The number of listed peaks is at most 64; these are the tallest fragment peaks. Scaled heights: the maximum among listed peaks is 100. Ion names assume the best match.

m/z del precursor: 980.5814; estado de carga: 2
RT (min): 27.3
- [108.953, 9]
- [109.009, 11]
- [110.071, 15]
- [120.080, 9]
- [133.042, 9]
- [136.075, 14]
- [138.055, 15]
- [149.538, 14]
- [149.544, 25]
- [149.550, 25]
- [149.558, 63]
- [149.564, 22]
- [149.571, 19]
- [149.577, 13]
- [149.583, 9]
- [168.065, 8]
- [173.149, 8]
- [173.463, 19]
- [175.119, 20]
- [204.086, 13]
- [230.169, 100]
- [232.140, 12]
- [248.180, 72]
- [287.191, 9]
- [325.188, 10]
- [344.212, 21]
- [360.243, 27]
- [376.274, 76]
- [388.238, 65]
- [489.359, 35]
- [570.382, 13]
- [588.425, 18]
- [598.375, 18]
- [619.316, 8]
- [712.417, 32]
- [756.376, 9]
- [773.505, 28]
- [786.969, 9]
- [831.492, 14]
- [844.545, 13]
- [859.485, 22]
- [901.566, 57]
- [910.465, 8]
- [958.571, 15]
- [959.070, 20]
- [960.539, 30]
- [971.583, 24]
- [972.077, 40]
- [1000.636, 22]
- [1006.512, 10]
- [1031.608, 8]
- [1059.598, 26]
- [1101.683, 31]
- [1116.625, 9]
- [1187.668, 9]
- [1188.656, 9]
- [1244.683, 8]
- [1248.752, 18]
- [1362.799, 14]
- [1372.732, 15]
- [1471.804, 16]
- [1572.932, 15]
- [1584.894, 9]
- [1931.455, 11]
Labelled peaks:
  120.080 imm. F
  230.169 whole tag
  287.191 b1
  325.188 internal-PLN
  360.243 a2
  376.274 y1
  388.238 b2
  489.359 y2
  570.382 a4
  588.425 y3
  598.375 b4
  712.417 b5
  773.505 y5
  786.969 y13^2
  831.492 a6
  844.545 y6
  859.485 b6
  901.566 y7
  960.539 b7
  971.583 precursor-H2O^2
  972.077 precursor-NH3^2
  1000.636 y8
  1031.608 a8
  1059.598 b8
  1101.683 y9
  1116.625 b9
  1187.668 b10
  1244.683 b11
  1248.752 y10
  1362.799 y11
  1372.732 b12
  1471.804 b13
  1572.932 y13
  1584.894 b14
Potential peptides:
- (tmt)-GTPLNFTVGAGQVIK(tmt) [99%]
Modified residues: a TMT 6/10/11-plex tag on the N-terminus and a TMT 6/10/11-plex tag on K15
Precursor mass error: -3.9 ppm
Bonds covered: 13 of 14
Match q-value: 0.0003
Taxon: Chaetomium thermophilum
Order not shown by the fragments: P3-L4

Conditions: Species: Thermochaetoides thermophila. Sample conditions: strain: CGMCC 3.17990; material: mycelium; medium: CCM medium; time: 3 days growth; temperature: 30, 50 and 55 °C mixed in one TMT set; fraction: 7. The protease used was trypsin. Setup: Q Exactive Plus, HCD.